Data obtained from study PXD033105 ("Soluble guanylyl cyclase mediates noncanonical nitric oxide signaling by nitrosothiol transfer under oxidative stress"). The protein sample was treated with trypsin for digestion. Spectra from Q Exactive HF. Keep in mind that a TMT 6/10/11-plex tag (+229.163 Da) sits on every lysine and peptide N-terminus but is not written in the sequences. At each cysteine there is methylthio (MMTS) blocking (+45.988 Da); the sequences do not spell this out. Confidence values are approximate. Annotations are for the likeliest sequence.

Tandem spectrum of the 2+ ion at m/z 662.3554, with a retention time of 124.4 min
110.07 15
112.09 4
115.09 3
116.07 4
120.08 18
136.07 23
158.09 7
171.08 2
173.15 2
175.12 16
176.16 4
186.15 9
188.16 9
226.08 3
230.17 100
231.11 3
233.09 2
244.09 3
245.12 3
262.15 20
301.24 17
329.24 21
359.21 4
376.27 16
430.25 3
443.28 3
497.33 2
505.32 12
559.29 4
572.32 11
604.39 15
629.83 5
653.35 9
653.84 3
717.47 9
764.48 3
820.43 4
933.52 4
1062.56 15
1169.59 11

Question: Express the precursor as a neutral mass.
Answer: With 1.00728 as the proton mass, (m/z − 1.00728) × 2 = 1322.696 Da.

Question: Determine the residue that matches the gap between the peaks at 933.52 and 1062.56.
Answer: The interval measures 129.04 and matches glutamate (E), residue mass 129.04.

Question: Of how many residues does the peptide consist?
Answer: The peptide is 9 residues long.

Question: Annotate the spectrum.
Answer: immonium R-NH3 112.09, immonium F 120.08, y1-NH3 158.09, y1 175.12, whole tag 230.17, y2-NH3 245.12, y2 262.15, a1 301.24, b1 329.24, b2 443.28, b3 572.32, precursor-H2O++ 653.35, precursor-NH3++ 653.84, b5 820.43, b6 933.52, b7 1062.56

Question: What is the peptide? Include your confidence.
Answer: {"VNEFTLESR": 0.99}

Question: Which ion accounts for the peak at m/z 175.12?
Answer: At m/z 175.12: y1, corresponding to the last residue (R), charge 1+.

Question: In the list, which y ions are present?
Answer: y1 and y2.

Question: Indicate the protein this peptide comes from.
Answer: Synaptopodin (Synpo, Q8CC35, Mus musculus), residues 175 to 183; the same sequence is also encoded elsewhere (other genes: 1).